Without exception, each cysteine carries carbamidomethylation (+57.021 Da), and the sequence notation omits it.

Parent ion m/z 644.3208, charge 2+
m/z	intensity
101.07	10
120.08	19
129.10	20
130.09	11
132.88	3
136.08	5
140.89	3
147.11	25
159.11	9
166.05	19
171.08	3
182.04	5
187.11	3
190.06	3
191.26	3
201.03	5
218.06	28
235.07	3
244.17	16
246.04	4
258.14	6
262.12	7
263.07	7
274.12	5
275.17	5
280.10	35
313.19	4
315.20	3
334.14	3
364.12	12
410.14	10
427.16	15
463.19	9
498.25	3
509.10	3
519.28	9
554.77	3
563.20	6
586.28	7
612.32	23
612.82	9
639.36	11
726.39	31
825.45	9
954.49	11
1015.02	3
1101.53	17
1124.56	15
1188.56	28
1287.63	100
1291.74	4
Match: VSM(ox)EVSHNLQK (confident)
Chemical formula: C53H90N16O19S
Calculated monoisotopic mass: 1286.6289 Da
Backbone bonds with an ion: 8 of 10
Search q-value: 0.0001
Neutral mass: 1286.627 Da
Order not fixed by the main ion series: H7-L9
Ion assignments: 1287.63: p; 726.39: y_6; 1188.56: y_10; 147.11: y_1; 612.32: p-64^2; 129.10: y_1-18; 1101.53: y_9; 1124.56: y_10-64; 364.12: int. SM(ox)E; 130.09: y_1-17; 954.49: y_8; 639.36: y_5; 101.07: Imm-Q; 463.19: b_4; 159.11: a_2; 825.45: y_7; 586.28: y_10-17^2; 258.14: y_2-17; 275.17: y_2; 187.11: b_2; 334.14: b_3

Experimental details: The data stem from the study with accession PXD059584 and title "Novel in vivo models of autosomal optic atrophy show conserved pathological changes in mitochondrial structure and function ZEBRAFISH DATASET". The sample derives from Danio rerio. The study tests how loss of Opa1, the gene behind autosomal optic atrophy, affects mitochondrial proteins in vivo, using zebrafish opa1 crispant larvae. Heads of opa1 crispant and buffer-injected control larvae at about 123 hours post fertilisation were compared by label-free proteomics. Conditions of this sample: material: larval heads. Enzyme used for proteolysis: trypsin. MS used: Q Exactive. Processing: isotope clusters collapsed and converted to charge 1; other peaks left as measured.